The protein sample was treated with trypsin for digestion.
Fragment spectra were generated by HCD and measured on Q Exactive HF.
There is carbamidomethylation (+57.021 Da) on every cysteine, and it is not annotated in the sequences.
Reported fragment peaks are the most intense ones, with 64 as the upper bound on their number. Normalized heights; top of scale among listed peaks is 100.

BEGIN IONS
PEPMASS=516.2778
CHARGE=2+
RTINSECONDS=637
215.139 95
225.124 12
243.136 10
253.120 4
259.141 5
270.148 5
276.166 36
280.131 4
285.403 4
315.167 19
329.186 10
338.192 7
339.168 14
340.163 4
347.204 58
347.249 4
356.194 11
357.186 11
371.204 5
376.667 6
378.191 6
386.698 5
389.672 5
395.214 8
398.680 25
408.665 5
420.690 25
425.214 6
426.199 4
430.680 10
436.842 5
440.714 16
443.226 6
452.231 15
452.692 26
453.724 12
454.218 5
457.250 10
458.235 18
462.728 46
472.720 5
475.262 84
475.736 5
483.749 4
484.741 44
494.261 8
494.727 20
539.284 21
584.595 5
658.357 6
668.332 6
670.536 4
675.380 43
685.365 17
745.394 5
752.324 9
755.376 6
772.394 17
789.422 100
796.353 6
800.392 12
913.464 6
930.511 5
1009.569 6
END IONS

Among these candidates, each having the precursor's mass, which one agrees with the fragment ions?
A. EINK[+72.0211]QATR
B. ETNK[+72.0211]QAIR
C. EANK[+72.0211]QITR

Answer: A (EINK[+72.0211]QATR).

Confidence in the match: highly likely, 90%
Fragment matches:
y2 +TR 276.166
y3 +A 347.204
y4 +Q 475.262
y5 +K[+72.0211] 675.380
y5^2+ 338.192
y6 +N 789.422
y6^2+ 395.214
b2 +EI 243.136
y2-NH3 259.141
y4-H2O 457.250
y4-NH3 458.235
y5-NH3 658.357
y6-NH3 772.394
y6-NH3^2+ 386.698
b2-H2O 225.124
b3-H2O 339.168
b4-H2O 539.284
b4-H2O^2+ 270.148
b5-NH3 668.332
a2 215.139
a3 329.186
int(NK[+72.0211]) 315.167
int(NK[+72.0211]Q) 443.226